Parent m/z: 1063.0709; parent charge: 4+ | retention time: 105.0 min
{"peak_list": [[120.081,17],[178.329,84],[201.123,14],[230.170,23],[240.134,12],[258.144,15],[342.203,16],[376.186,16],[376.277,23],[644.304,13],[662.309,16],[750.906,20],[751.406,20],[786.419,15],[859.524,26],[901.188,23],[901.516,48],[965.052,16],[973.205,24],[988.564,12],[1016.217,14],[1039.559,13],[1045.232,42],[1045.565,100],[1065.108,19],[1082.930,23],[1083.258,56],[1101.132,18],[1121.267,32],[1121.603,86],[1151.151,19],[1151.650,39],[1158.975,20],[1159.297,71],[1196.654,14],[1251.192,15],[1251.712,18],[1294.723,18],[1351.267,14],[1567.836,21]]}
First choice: LGSAADFLLDISETDLSSLTASIK[TMT6plex]APSGRDEPC[Carbamidomethyl]LLK[TMT6plex]
Probability correct: 99%
PTMs: a TMT 6/10/11-plex tag on K24, carbamidomethylation on C33 and a TMT 6/10/11-plex tag on K36
Elemental formula: C180[13C]8H312N44[15N]2O62S
Theoretical neutral mass: 4248.2605 Da
Error: -1.4 ppm
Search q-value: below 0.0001
Protein match: Filamin-B (FLNB, O75369)
Taxon: Homo sapiens
Precursor neutral mass: 4248.254 Da
Order taken from the database: L1-S3, A4-F7, T14-D15, S18-L19, T20-A21, S22-I23, P26-D30, P32-L35
Fragment annotation:
120.081	Imm-F
201.123	IS internal
230.170	intact tag
240.134	b3-H2O
258.144	b3
342.203	LLD internal
376.186	DFL internal
376.277	y1
644.304	b7-H2O
662.309	b7
750.906	y11++
751.406	y11++ 13C
786.419	y12++
859.524	y5
901.188	y21+++
901.516	y21+++ 13C
965.052	y13++
973.205	y23+++
988.564	y6
1016.217	y24+++
1045.232	y25+++
1045.565	y25+++ 13C
1065.108	y15++
1082.930	y26+++
1083.258	y26+++ 13C
1121.267	y27+++
1121.603	y27+++ 13C
1151.151	y17++
1151.650	y17++ 13C
1158.975	y28+++
1196.654	y29+++
1251.192	y19++
1294.723	y20++
1351.267	y21++

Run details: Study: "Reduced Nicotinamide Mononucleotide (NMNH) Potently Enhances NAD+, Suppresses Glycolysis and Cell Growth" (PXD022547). Material from Homo sapiens was analysed. Conditions of this sample: material: cultured cells. The digest was prepared with trypsin. MS2 spectra: HCD, acquired on Orbitrap Fusion Lumos.